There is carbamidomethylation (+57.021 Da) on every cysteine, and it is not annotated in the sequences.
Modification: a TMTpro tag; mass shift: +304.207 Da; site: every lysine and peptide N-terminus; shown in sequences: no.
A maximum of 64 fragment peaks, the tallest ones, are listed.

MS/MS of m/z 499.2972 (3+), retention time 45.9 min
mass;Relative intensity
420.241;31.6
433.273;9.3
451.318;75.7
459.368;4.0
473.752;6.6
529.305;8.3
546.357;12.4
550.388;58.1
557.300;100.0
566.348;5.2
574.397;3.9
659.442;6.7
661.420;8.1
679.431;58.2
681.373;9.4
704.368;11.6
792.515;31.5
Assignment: DHFLEVK, very high, 99%
Modifications: only the fixed ones; Molecular formula: C57[13C]14H112N12[15N]4O18; Calculated mass: 1494.8692 Da; Explained intensity: 88%; Bonds covered: 6 of 6; Species: Homo sapiens; Observed mass: 1494.870 Da
Ion assignments: b1 = 420.241 | y1 = 451.318 | b5++ = 473.752 | a2 = 529.305 | y2 = 550.388 | b2 = 557.300 | y3-H2O = 661.420 | y3 = 679.431 | b3 = 704.368 | y4 = 792.515

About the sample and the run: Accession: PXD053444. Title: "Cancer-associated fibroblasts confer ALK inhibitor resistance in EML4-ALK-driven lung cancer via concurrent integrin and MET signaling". Species sampled: Homo sapiens. Experimental condition: run type: fraction series; extract: whole proteome (no phospho-enrichment); tmt channels: vehicle (DMSO) or ALK inhibitor (AL1), monoculture or coculture with fibroblasts, 4 replicates each; fraction: 14. The proteins had been digested by trypsin. The measurements were made on Q Exactive.